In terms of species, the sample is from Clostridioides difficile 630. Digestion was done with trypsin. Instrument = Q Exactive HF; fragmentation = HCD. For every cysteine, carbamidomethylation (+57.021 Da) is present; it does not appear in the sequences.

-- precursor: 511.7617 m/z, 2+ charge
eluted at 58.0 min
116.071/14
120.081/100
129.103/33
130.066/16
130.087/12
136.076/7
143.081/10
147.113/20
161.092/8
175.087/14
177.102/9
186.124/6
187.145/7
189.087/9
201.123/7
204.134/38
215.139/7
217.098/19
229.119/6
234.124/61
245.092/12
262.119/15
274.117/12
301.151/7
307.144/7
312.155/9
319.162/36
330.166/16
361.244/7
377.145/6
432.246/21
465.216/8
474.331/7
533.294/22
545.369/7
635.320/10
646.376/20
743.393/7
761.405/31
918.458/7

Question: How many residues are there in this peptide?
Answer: 9 residues.

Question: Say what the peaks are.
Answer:
120.081: immonium F
129.103: y1-H2O+
130.087: y1-NH3+
147.113: y1+
186.124: y2-H2O+
187.145: int(LT-CO)
201.123: int(DL-CO)
204.134: y2+
215.139: int(LT)
229.119: int(DL)
234.124: a2+
245.092: b2-NH3+
262.119: b2+
301.151: y3-H2O+
312.155: int(DLT-H2O)
319.162: y3+
330.166: int(DLT)
377.145: b3+
432.246: y4+
533.294: y5+
646.376: y6+
743.393: y7-H2O+
761.405: y7+

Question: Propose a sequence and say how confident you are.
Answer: NFDLTIDGK (almost certain, 99%)

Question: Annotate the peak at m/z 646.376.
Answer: The m/z 646.376 peak is y6+, meaning the last 6 residues (LTIDGK), charge 1+.

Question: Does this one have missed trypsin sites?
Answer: The peptide contains none.

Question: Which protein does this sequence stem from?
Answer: RNA-binding S4-domain protein (CD630_12080, Q18B73), residues 73 to 81.

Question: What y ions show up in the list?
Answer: y1, y2, y3, y4, y5, y6 and y7.